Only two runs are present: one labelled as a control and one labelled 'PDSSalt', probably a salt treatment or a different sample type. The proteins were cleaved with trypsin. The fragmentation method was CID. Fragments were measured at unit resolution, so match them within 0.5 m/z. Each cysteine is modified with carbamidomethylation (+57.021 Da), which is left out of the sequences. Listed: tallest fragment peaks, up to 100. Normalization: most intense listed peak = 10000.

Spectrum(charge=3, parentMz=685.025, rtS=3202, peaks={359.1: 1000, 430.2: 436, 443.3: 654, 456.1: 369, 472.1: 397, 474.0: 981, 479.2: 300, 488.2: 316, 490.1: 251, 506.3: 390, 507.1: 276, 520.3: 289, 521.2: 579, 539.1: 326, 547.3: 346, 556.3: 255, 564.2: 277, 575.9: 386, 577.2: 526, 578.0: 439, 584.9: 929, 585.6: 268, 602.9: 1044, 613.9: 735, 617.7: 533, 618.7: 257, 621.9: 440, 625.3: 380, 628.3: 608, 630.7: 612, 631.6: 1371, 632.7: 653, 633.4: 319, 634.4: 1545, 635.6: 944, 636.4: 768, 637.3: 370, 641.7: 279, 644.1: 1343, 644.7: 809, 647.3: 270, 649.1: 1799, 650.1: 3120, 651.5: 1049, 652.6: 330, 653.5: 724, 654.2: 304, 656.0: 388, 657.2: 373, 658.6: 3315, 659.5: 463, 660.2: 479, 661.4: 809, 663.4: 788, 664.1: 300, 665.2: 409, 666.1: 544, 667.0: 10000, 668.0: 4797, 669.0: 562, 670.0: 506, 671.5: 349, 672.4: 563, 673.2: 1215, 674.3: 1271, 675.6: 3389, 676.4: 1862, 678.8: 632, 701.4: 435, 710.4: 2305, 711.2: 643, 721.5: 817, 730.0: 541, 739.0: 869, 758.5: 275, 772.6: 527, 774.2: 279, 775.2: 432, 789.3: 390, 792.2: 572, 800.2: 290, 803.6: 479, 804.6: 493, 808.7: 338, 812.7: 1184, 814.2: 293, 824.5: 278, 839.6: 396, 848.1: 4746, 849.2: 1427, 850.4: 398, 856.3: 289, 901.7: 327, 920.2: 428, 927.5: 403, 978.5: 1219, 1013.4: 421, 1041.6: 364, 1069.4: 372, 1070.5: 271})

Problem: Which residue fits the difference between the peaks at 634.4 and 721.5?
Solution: The peaks are 87.1 apart, matching serine (S) with residue mass 87.0.

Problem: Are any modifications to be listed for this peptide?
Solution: None to report.

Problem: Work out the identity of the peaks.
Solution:
359.1 → y3
430.2 → y4
577.2 → y5
634.4 → y6
721.5 → y7
584.9 → y12++
1041.6 → b10
602.9 → b11++
631.6 → b12++
667.0 → b13++
710.4 → b14++
474.0 → b14+++
812.7 → b16++
848.1 → b17++

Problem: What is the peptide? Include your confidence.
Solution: HLDHGVLLVGYGASGFAPSR [confident, 99%]

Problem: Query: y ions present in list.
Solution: y3, y4, y5, y6, y7 and y12.